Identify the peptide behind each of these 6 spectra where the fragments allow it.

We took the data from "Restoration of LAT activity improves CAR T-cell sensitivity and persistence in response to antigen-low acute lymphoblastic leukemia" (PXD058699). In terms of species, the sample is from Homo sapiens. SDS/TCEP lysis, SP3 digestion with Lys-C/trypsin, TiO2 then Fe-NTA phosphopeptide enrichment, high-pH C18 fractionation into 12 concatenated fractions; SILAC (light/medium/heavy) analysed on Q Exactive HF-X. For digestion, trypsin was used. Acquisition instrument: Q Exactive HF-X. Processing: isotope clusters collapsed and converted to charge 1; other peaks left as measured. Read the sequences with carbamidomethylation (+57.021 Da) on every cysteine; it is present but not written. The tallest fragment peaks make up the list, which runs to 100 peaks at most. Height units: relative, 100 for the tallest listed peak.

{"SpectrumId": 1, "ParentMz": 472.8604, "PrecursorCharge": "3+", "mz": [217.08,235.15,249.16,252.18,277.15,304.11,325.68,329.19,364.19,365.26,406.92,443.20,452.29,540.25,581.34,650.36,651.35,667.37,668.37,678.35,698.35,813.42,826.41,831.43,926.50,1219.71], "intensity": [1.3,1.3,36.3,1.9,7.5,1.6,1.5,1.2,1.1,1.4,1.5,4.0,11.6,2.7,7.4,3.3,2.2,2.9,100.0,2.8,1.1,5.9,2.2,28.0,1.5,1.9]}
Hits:
1. RGNDPLT(+79.97)SS(+79.97)PGR (0.40)
2. RGNDPLTS(+79.97)S(+79.97)PGR (0.35)
3. RGNDPLT(+79.97)S(+79.97)SPGR (0.10)
The doubt is over which residue is modified.
Neutral mass: 1415.559 Da
Fragment annotation for the leading candidate:
443.20 b4
540.25 b5
329.19 y3

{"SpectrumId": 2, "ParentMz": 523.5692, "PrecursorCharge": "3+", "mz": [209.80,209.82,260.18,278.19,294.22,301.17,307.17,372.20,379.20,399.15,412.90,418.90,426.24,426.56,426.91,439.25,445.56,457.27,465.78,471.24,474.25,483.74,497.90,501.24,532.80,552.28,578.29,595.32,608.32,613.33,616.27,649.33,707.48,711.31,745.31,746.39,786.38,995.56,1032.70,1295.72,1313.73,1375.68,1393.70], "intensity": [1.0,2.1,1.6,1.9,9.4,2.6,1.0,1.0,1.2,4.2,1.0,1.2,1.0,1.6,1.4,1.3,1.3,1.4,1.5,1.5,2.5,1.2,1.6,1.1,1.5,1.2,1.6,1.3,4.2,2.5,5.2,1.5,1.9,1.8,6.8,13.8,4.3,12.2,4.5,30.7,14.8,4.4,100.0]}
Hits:
1. RSQEDEISS(+79.97)PVNK (0.65)
2. RSQEDEIS(+79.97)SPVNK (0.25)
The doubt is over which residue is modified.
Neutral mass: 1567.686 Da
Fragment annotation for the leading candidate:
745.31 b6
616.27 b5
613.33 y6-H3PO4
711.31 y6
457.27 y4
501.24 b4
307.17 y6-H3PO4 2+
372.20 b3

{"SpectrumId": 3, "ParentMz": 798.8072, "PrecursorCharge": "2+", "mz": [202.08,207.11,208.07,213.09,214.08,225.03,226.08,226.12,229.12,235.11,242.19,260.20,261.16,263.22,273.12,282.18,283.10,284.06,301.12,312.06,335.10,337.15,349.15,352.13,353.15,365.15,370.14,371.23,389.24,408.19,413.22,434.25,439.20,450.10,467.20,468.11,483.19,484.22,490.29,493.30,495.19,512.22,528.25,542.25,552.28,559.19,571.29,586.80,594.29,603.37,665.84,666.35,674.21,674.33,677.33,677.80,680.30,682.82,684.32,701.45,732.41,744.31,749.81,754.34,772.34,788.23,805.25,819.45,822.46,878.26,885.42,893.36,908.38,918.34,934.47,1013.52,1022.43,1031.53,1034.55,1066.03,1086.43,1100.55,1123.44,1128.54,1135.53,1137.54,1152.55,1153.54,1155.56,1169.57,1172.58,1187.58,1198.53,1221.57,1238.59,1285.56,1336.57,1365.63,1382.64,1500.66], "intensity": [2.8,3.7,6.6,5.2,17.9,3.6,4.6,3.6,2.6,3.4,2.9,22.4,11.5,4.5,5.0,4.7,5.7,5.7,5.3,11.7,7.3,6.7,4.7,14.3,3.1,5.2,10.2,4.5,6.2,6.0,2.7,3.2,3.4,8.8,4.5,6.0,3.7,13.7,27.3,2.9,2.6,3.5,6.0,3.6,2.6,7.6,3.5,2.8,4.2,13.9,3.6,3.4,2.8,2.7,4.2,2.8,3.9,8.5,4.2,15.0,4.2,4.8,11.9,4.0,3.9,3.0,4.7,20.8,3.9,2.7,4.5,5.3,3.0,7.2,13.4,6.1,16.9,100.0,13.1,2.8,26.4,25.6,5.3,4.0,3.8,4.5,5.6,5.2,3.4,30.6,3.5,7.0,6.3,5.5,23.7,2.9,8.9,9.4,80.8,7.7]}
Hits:
1. S(+79.97)GSSS(+79.97)PDSEITELK (0.55)
2. SGS(+79.97)SS(+79.97)PDSEITELK (0.45)
The doubt is over which residue is modified.
Neutral mass: 1595.600 Da
Fragment annotation for the leading candidate:
1031.53 y9
490.29 y4
1100.55 y10-H3PO4
260.20 y2
819.45 y7
214.08 b3-H3PO4
603.37 y5
934.47 y8
749.81 prec-H3PO4 2+
312.06 b3
1187.58 y11-H3PO4
1198.53 y10
389.24 y3
1013.52 y9-H2O
468.11 b5-H3PO4
284.06 a3
301.12 b4-H3PO4
371.23 y3-H2O
732.41 y6
594.29 y11-H3PO4 2+
542.25 internal-PDSEI
225.03 b2
1285.56 y11
242.19 y2-H2O
677.80 y12-H2O 2+

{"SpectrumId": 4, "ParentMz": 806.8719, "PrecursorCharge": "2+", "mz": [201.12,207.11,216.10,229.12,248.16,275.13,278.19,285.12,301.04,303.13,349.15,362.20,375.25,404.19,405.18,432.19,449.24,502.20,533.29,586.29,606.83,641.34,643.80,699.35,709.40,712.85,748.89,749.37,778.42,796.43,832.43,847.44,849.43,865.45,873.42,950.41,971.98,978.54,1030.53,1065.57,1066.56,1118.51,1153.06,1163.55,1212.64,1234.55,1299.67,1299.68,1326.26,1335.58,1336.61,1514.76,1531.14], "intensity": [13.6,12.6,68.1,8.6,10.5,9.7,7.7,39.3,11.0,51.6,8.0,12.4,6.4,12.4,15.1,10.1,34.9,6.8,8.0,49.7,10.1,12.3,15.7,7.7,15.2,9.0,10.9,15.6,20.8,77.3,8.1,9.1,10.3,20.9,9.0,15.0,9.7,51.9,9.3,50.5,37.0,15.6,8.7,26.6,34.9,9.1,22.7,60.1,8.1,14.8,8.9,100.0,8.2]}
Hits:
1. TNSFSLS(+79.97)PLHSNTK (0.99)
Mods: phosphorylation on S7
Elemental formula: C66H106N19O26P
Bonds covered: 8 of 13
Neutral mass: 1611.729 Da
Fragment annotation:
796.43 y7
216.10 b2
978.54 y9-H3PO4
303.13 b3
1065.57 y10-H3PO4
586.29 y5
285.12 b3-H2O
449.24 y4
1212.64 y11-H3PO4
1163.55 y10
1299.67 y12-H3PO4
865.45 y8-H3PO4
778.42 y7-H2O
201.12 internal-SL
362.20 y3
248.16 y2
432.19 b4-H2O
606.83 y11-H3PO4 2+
275.13 a3
349.15 internal-NSF
533.29 y10-H3PO4 2+

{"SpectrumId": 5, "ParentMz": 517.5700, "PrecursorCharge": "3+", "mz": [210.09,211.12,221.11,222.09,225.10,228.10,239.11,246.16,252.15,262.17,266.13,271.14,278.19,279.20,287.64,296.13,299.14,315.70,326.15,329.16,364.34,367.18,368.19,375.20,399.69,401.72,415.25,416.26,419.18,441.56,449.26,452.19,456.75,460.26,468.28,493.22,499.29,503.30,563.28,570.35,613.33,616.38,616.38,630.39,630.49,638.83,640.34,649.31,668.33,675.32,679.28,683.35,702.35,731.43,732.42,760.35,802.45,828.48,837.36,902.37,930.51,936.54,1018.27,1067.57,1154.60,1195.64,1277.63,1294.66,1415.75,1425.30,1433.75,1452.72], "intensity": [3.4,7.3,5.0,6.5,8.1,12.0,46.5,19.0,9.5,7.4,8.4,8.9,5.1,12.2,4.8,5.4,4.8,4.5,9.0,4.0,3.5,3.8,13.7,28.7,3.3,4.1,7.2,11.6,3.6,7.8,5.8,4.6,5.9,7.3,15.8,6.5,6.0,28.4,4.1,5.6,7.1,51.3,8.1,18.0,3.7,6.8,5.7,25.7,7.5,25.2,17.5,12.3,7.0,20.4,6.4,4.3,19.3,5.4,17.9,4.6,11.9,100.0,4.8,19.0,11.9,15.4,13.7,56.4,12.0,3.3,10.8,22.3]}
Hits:
1. SAS(+79.97)ASHQADIKEAR (0.80)
2. S(+79.97)ASASHQADIKEAR (0.20)
The doubt is over which residue is modified.
Neutral mass: 1549.688 Da
Fragment annotation for the leading candidate:
1294.66 y12-H3PO4
616.38 y5
375.20 y3
503.30 y4
802.45 y7
1067.57 y9
246.16 y2
837.36 b9-H3PO4
683.35 y13-H3PO4 2+
228.10 b3-H3PO4
930.51 y8
1154.60 y10
252.15 y4 2+
326.15 b7-H3PO4 2+
613.33 y11 2+
456.75 y8-H2O 2+
299.14 b4-H3PO4
401.72 y7 2+
419.18 b9-H3PO4 2+

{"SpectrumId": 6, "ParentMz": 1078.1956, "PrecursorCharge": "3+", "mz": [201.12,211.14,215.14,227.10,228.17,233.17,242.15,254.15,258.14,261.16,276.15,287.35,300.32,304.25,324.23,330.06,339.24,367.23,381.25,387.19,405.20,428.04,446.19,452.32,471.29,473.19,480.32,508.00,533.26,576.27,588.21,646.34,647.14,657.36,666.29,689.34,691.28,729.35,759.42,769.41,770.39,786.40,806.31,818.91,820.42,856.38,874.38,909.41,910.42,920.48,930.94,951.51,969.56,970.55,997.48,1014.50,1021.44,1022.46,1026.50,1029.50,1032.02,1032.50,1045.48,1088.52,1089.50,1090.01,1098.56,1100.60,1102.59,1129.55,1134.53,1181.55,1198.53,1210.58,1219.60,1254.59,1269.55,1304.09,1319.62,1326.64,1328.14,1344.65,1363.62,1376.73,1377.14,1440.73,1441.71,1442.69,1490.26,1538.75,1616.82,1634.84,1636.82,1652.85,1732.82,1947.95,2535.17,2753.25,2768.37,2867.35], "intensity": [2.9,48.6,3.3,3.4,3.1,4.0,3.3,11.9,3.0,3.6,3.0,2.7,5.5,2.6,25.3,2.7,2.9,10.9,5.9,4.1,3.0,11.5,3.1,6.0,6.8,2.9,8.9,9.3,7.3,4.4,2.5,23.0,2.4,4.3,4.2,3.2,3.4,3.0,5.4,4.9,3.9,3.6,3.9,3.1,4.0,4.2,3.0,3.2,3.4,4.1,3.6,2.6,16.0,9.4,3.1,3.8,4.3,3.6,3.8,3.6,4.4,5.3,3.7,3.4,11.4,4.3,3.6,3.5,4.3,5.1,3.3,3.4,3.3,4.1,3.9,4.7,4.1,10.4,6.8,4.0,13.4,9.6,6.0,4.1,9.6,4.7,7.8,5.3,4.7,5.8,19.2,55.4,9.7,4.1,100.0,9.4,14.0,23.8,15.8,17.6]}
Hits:
1. GVPIIFADELDDSKPPPSSS(+79.97)MPLILQEEK (0.50)
2. GVPIIFADELDDSKPPPSS(+79.97)SMPLILQEEK (0.30)
3. GVPIIFADELDDSKPPPS(+79.97)SSMPLILQEEK (0.20)
The doubt is over which residue is modified.
Neutral mass: 3231.565 Da
Fragment annotation for the leading candidate:
1732.82 y15
1634.84 y15-H3PO4
211.14 internal-PI
324.23 internal-PII
2753.25 y24
646.34 y5
969.56 y8
2768.37 y25-H3PO4
2535.17 y22
1328.14 y24-H3PO4 2+
254.15 b3
1089.50 y19 2+
367.23 b4
1377.14 y24 2+
1947.95 y17
480.32 b5
533.26 y4
471.29 internal-PIIF
452.32 a5
1538.75 y13
759.42 y6
769.41 y14-H3PO4 2+
1440.73 y13-H3PO4
657.36 internal-PIIFAD
1210.58 y21 2+
387.19 y3-H2O
233.17 internal-IF-CO
261.16 internal-IF
1100.60 y9
242.15 internal-LQ
446.19 internal-DDSK
405.20 y3
276.15 y2
258.14 y2-H2O
339.24 a4
473.19 internal-DELD